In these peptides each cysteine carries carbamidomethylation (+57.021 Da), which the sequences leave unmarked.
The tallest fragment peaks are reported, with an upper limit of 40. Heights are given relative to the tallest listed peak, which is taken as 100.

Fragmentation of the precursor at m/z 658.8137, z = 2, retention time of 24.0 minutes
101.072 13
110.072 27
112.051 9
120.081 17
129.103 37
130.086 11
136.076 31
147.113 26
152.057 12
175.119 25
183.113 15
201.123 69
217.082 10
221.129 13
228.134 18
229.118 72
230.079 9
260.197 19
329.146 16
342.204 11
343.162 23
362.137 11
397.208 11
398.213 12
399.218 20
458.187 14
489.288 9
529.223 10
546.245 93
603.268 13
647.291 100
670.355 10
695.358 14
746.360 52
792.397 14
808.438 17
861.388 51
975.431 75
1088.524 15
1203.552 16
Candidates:
  IDINDVTPNCR | 99%
Elemental formula: C53H89N17O20S; Calculated monoisotopic mass: 1315.6190 Da; Precursor mass error: -4.7 ppm; Explained intensity: 64%; Bond coverage: 8 of 10; Protein match: 26S proteasome regulatory subunit 8 (PSMC5, P62195); Position in protein: 103-113; Taxon: Homo sapiens; Observed mass: 1315.613 Da
Marked peaks: 175.12: y(1) | 201.12: a(2) | 228.13: int IN | 229.12: b(2) | 230.08: int ND | 329.15: int NDV | 342.20: b(3) | 343.16: int DIN | 458.19: int DIND | 529.22: y(4)-NH3 | 546.25: y(4) | 647.29: y(5) | 746.36: y(6) | 861.39: y(7) | 975.43: y(8) | 1088.52: y(9) | 1203.55: y(10)

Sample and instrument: The sample was obtained from Homo sapiens. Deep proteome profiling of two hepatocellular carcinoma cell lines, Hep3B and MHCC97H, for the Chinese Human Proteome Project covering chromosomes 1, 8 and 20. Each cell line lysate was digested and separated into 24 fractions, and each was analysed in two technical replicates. Sample details: run type: fraction series; strain: Hep3B; material: cells; health: hepatocellular carcinoma; method: Q Exactive, data-dependent LC-MS/MS; fraction: fraction 2. Ion dissociation was performed by HCD.